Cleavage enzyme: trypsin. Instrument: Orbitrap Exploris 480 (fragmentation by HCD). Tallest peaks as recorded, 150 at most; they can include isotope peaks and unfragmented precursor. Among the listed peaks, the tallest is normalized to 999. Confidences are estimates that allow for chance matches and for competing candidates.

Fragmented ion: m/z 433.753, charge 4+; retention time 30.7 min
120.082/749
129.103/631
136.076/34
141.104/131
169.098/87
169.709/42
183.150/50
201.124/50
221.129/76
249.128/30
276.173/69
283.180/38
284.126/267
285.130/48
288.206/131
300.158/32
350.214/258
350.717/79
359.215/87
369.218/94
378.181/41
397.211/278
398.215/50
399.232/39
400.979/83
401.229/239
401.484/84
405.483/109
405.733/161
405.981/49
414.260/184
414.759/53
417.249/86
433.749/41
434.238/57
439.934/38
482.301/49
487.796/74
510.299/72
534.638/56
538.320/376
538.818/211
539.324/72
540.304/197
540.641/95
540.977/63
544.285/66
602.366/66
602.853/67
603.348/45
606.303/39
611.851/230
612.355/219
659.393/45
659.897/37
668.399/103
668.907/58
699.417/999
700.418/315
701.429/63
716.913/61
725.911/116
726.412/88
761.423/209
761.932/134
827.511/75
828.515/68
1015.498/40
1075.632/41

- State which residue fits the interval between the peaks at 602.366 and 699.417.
  Gap 97.051: proline (P), residue mass 97.053.

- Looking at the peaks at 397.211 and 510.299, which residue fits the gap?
  The distance between the peaks is 113.088, which fits the residue mass of leucine or isoleucine (L/I), 113.084.

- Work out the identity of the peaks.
  288.206 y2, 417.249 y3, 602.366 y5, 699.417 y6, 350.214 y6(2+), 827.511 y7, 414.260 y7(2+), 487.796 y8(2+), 1075.632 y9, 538.320 y9(2+), 359.215 y9(3+), 611.851 y10(2+), 668.399 y11(2+), 725.911 y12(2+), 761.423 y13(2+), 540.304 y14(3+), 405.483 y14(4+), 397.211 b4, 510.299 b5, 399.232 y3-H2O, 602.853 y10-H2O(2+), 659.393 y11-H2O(2+), 716.913 y12-H2O(2+), 183.150 a2, 369.218 a4, 482.301 a5, 433.749 parent(4+), 141.104 internal PA-CO, 169.098 internal PA, 276.173 internal FK, 283.180 internal KPG, 284.126 internal PAD, 300.158 internal ADL, 120.082 Imm-F, 285.130 internal PAD isotope, 350.717 y6(2+) isotope, 398.215 b4 isotope, 405.733 y14(4+) isotope, 405.981 y14(4+) 2nd isotope, 414.759 y7(2+) isotope, 538.818 y9(2+) isotope, 539.324 y9(2+) 2nd isotope, 540.641 y14(3+) isotope, 540.977 y14(3+) 2nd isotope, 612.355 y10(2+) isotope, 659.897 y11-H2O(2+) isotope, 668.907 y11(2+) isotope, 700.418 y6 isotope, 726.412 y12(2+) isotope, 828.515 y7 isotope

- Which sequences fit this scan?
  LPADLFTFKPGKELR, 99%